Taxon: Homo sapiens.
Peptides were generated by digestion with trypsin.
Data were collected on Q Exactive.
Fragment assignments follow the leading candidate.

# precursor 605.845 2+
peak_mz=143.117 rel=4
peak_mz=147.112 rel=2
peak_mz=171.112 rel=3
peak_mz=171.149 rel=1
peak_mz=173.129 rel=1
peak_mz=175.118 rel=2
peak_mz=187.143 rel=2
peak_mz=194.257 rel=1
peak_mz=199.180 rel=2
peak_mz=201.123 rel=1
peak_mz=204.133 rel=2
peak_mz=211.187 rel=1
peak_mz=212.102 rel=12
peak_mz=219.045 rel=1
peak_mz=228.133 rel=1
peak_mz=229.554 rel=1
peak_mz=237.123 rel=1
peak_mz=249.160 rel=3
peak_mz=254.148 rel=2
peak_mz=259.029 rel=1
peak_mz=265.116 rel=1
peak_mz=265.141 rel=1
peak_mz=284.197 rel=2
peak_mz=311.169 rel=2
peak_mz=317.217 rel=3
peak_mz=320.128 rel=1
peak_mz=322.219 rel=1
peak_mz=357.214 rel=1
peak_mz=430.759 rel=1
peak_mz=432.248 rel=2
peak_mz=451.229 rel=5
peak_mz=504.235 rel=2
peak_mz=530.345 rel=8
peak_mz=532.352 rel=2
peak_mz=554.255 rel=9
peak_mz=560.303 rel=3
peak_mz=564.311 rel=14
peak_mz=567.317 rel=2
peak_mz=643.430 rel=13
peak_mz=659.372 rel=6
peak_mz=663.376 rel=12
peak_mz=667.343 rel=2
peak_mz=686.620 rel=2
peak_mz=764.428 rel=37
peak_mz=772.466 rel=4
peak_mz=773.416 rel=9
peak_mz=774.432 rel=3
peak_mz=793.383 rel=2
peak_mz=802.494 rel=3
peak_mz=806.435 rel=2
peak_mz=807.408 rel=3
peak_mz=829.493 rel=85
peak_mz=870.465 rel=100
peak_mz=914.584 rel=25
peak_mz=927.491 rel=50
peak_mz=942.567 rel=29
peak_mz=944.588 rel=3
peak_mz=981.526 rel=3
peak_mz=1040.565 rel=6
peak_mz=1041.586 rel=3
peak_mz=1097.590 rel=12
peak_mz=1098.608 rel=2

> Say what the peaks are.
143.117 = a2, 171.112 = b2, 175.118 = y1, 284.197 = b3, 451.229 = y3, 564.311 = y4, 663.376 = y5, 764.428 = y6, 927.491 = y7, 1040.565 = y8, 1097.590 = y9

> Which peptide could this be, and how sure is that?
1. LGIYTVLFER 99%

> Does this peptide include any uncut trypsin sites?
No, none.

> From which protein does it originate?
Mitochondrial 2-oxoglutarate/malate carrier protein (SLC25A11, Q02978), residues 99 to 108.

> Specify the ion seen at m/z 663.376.
Ion: y5. m/z: 663.376. Corresponds to the last 5 residues (VLFER), charge 1+.